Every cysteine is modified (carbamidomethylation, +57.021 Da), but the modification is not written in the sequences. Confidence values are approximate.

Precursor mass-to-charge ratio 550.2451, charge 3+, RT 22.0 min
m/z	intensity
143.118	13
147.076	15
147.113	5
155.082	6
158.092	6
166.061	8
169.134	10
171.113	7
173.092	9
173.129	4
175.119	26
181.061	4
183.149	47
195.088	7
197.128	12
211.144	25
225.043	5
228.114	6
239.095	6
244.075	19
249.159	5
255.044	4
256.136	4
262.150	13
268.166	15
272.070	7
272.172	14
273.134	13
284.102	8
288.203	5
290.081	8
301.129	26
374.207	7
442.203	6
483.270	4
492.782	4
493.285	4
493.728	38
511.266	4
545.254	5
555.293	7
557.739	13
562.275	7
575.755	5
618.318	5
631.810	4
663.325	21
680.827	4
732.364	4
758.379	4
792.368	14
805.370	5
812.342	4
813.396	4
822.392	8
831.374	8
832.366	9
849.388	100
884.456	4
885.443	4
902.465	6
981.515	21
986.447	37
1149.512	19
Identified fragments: y1 +R = 175.12, y2 +I = 288.20, y4 +NC = 562.28, y5 +T = 663.33, y6 +E = 792.37, y7 +G = 849.39, y8 +H = 986.45, y8(2+) = 493.73, y9 +Y = 1149.51, b2 +EC = 290.08, y1-NH3 = 158.09, y4-NH3 = 545.25, y7-H2O = 831.37, y7-NH3 = 832.37, b2-H2O = 272.07, internal PI-CO = 183.15, internal HG = 195.09, internal PI = 211.14, internal YH-CO = 273.13, internal YH = 301.13, internal PIY = 374.21, internal PIYH = 511.27
Matches:
1. ECPIYHGETNCIR [0.99]
Modified residues: only the fixed ones | Theoretical neutral mass: 1647.7134 Da | Precursor error: +0.1 ppm | Matched intensity: 58% | Bond coverage: 9 of 12 | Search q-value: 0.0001 | Observed mass: 1647.713 Da

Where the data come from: Sample species: Madurella mycetomatis. Sample details: strain: MM55; material: mycelia; treatment: iron limitation; time: 7 days; medium: iron-deplete yeast nitrogen base with glucose and glutamine, pH 6.5; extract: SDS lysate, FASP tryptic digest. Proteins were proteolysed with trypsin. MS instrument: Q Exactive | fragmentation: HCD.